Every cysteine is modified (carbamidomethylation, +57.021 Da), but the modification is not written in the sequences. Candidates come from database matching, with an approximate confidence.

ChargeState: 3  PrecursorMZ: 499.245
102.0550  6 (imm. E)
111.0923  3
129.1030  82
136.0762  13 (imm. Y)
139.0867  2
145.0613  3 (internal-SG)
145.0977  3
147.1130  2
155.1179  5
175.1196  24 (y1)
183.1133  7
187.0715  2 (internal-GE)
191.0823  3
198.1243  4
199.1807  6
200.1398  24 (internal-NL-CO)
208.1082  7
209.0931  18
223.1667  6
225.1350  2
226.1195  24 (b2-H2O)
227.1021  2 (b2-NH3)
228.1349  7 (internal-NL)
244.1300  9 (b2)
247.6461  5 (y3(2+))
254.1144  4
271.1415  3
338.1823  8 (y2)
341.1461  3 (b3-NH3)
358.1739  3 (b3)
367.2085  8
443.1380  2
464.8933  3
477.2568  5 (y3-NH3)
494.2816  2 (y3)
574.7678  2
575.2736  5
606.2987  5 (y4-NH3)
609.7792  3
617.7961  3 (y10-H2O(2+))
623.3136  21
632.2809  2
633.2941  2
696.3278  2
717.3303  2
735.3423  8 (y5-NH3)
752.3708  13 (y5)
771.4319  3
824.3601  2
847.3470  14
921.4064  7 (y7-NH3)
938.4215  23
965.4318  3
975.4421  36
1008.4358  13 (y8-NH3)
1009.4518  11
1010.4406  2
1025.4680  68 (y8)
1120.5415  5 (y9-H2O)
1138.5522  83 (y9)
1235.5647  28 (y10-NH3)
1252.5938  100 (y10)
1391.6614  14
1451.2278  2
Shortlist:
1. DKNLSGEEERYR - 0.99
Formula: C61H98N20O24
Bonds covered: 7 of 11
From protein: Ribonuclease Y (rny, A0A0B7GVG2)
Precursor neutral mass: 1494.713 Da
Residues whose order the peaks leave open: D1-K2, S5-E7

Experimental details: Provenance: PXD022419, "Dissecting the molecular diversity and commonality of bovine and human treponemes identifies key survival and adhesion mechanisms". Experimental condition: material: cell pellet. Protease for the digest: trypsin. Mass spectrometer used: Q Exactive.